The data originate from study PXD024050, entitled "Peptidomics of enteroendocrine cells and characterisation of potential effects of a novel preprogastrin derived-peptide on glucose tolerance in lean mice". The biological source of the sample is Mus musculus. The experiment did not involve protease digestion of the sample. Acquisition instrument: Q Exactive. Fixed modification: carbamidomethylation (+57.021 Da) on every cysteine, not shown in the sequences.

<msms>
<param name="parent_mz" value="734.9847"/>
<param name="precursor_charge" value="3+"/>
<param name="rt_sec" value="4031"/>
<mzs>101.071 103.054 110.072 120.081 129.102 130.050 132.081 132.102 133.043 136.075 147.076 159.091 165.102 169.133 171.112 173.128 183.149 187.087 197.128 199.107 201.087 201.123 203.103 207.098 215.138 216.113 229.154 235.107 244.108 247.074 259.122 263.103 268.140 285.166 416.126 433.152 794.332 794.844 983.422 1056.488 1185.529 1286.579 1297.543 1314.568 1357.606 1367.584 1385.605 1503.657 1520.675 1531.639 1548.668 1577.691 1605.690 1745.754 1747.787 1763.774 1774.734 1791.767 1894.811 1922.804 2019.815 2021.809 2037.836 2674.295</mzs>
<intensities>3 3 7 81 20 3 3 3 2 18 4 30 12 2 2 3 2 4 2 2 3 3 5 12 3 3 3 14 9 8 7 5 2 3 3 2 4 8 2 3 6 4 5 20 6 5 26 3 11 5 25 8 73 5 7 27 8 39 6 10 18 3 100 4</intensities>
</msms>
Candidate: QRPRMEEEEEAYGWMDF
Certainty: highly likely
PTMs: none | Formula: C95H135N25O32S2 | Bond coverage: 10 of 16 | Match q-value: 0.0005 | Protein: Gastrin (Gast, P48757) | Residues whose order the peaks leave open: Q1-R2, P3-E8
Explained peaks:
101.07 → a1
120.08 → immonium F
136.08 → immonium Y
159.09 → immonium W
201.09 → internal-EA
216.11 → internal-GW-CO
235.11 → internal-AY
244.11 → internal-GW
247.07 → internal-MD
263.10 → y2-H2O
268.14 → b2-NH3
285.17 → b2
433.15 → internal-WMD
1056.49 → b8
1185.53 → b9
1286.58 → a10
1297.54 → b10-NH3
1314.57 → b10
1357.61 → a11
1367.58 → b11-H2O
1385.61 → b11
1520.68 → a12
1531.64 → b12-NH3
1548.67 → b12
1577.69 → a13
1605.69 → b13
1763.77 → a14
1774.73 → b14-NH3
1791.77 → b14
1894.81 → a15
1922.80 → b15
2019.82 → b16-H2O
2037.84 → b16